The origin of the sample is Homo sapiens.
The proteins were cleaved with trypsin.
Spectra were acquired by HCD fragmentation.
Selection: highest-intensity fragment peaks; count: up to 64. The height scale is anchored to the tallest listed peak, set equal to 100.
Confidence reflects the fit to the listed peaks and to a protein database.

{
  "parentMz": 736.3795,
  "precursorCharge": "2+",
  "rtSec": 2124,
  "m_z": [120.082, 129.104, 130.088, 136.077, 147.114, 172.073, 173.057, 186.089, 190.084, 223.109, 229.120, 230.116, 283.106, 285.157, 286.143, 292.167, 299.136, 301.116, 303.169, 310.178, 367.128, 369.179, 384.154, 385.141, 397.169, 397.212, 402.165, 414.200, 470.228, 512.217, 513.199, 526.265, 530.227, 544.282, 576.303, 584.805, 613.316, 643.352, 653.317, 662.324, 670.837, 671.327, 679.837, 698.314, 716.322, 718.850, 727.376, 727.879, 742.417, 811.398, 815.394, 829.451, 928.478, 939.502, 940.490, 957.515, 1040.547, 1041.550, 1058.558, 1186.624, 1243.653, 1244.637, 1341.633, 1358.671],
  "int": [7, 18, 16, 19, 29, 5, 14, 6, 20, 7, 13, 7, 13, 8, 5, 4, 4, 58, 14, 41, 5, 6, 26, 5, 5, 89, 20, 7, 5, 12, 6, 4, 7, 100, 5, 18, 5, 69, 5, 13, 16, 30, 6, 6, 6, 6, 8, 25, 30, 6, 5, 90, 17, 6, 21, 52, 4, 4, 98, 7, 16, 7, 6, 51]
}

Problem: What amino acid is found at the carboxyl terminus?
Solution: Lysine (K)

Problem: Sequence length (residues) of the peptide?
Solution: Its length is 13 residues.

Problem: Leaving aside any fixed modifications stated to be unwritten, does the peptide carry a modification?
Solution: Yes, report deamidation on N2.

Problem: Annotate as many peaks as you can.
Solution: 147.114 is y1+, 310.178 is y2+, 397.212 is y3+, 544.282 is y4+, 643.352 is y5+, 742.417 is y6+, 829.451 is y7+, 957.515 is y8+, 1058.558 is y9+, 1186.624 is y10+, 1243.653 is y11+, 1358.671 is y12+, 679.837 is y12++, 229.120 is b2+, 286.143 is b3+, 414.200 is b4+, 928.478 is b9+, 129.104 is y1-H2O+, 130.088 is y1-NH3+, 292.167 is y2-H2O+, 526.265 is y4-H2O+, 939.502 is y8-H2O+, 940.490 is y8-NH3+, 1040.547 is y9-H2O+, 1041.550 is y9-NH3+, 584.805 is y10-H2O++, 613.316 is y11-H2O++, 1341.633 is y12-NH3+, 670.837 is y12-H2O++, 671.327 is y12-NH3++, 397.169 is b4-NH3+, 811.398 is b8-H2O+, 727.376 is precursor-H2O++, 727.879 is precursor-NH3++, 173.057 is internal N(deam)G, 186.089 is internal GQ, 230.116 is internal QT, 301.116 is internal N(deam)GQ, 402.165 is internal N(deam)GQT, 120.082 is immonium F, 136.077 is immonium Y

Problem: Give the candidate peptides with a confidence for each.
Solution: {"IN(deam)GQTQSVVFSYK": "very high"}

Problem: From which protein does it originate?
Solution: Collagen alpha-1(IX) chain (COL9A1, P20849), residues 146 to 158.

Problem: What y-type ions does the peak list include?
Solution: y1, y2, y3, y4, y5, y6, y7, y8, y9, y10, y11 and y12.